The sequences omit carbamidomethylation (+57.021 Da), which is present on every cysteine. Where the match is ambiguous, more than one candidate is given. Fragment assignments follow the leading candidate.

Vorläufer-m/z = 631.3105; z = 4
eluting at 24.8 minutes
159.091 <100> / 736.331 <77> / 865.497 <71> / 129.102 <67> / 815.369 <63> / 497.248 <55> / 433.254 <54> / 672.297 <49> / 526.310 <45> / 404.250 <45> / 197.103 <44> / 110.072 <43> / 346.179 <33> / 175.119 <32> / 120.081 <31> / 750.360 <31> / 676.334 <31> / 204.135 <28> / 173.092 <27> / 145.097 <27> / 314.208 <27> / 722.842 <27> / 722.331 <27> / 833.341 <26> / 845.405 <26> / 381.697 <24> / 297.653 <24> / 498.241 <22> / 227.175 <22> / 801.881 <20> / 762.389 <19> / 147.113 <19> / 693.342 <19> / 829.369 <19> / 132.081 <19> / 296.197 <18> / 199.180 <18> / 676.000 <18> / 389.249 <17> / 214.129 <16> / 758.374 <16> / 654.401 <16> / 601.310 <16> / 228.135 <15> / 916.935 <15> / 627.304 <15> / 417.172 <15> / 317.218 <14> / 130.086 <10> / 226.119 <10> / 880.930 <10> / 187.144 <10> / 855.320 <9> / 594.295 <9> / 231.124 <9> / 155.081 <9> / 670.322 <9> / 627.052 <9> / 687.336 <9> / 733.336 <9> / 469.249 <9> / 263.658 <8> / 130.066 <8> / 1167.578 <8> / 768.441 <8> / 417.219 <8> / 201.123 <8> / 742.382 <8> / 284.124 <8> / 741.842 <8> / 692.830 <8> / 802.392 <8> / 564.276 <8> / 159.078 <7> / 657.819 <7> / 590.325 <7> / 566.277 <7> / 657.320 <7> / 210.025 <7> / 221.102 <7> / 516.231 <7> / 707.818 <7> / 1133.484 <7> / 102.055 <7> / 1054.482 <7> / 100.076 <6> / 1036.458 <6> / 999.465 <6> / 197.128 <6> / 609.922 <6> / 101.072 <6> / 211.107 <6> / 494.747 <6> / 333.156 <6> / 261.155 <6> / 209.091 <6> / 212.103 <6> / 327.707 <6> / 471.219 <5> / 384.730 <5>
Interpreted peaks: 175.119 is y1 +R; 389.249 is y3 +TL; 526.310 is y4 +H; 263.658 is y4++; 654.401 is y5 +K; 327.707 is y5++; 768.441 is y6 +N; 384.730 is y6++; 865.497 is y7 +P; 433.254 is y7++; 590.325 is y10++ +AGW; 687.336 is y12++ +GD(+21.98); 758.374 is y14++ +AA; 801.881 is y15++ +S; 845.405 is y16++ +S; 880.930 is y17++ +A; 676.000 is y20+++ +PPA; 214.129 is b2 +GR; 497.248 is b5 +PGE; 594.295 is b6 +P; 297.653 is b6++; 346.179 is b7++ +P; 762.389 is b8 +A; 381.697 is b8++; 417.219 is b9++ +A; 672.297 is b15++; 707.818 is b16++ +A; 736.331 is b17++ +G; 829.369 is b18++ +W; 197.103 is b2-NH3; 566.277 is b13-H2O++; 469.249 is a5; 627.052 is prec-NH3++++; 155.081 is int. PG; 212.103 is int. PN; 284.124 is int. PGE; 102.055 is imm(E); 110.072 is imm(H); 159.091 is imm(W); 627.304 is prec-NH3++++ 13C; 676.334 is y20+++ 13C
Top candidate: GRPGEPPAASSAAGDAGWPNKHTLR and a sodium ion in place of a proton (+21.982 Da), position not fixed by the fragments (90%)
Protein's organism: Homo sapiens
Precursor neutral mass: 2521.213 Da

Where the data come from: Sample organism: Homo sapiens. Recorded for this sample: strain: HepG2; material: cells; genotype: FLAG-tagged Fam20C overexpression; extract: anti-FLAG immunoprecipitation, in-gel digest. Enzyme used for proteolysis: trypsin. Instrument: Q Exactive, HCD.